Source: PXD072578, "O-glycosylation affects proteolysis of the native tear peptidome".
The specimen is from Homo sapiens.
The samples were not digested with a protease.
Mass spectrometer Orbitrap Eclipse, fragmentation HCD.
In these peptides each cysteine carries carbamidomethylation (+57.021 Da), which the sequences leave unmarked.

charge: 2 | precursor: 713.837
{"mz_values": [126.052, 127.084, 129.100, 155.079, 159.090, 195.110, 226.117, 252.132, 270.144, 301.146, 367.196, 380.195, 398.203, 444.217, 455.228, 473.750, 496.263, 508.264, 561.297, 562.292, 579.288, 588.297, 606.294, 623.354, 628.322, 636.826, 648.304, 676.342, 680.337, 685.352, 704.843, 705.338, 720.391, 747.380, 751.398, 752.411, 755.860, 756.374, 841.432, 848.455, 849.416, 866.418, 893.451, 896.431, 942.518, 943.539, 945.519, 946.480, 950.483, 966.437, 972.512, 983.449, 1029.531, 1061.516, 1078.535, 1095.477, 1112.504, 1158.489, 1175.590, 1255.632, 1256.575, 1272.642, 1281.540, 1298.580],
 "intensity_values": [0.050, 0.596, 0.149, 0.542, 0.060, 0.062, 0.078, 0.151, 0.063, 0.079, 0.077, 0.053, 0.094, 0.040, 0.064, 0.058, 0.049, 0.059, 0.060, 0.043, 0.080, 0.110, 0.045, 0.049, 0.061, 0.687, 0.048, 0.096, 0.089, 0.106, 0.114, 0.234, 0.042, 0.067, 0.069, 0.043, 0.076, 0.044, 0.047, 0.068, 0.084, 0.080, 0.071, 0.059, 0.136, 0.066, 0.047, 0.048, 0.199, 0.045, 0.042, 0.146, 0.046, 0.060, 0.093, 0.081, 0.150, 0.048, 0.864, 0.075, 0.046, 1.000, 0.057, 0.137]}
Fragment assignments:
y5: 562.292
y6 +N: 676.342
y8 +GY: 896.431
y9 +S: 983.449
y10 +E: 1112.504
y11 +W: 1298.580
b3 +KWE: 444.217
b8: 966.437
y10-NH3: 1095.477
y11-NH3: 1281.540
precursor-H2O^2: 704.843
precursor-NH3^2: 705.338
imm. W: 159.090
Assignment: KWESGYNTRATN [high, 99%]
Molecular formula: C61H91N19O21
Matched intensity: 15%
Bonds covered: 7 of 11
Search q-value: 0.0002
Protein: Lysozyme C (LYZ, P61626)
Position in protein: 51-62
Organism: Homo sapiens
Apparently also in the isolation window: GPPPQGGRPQGPPQG (2+), giving y4 398.203, y5 455.228, y7 680.337, y10 950.483, b10 972.512, b11 1029.531, y12 1175.590, y13 1272.642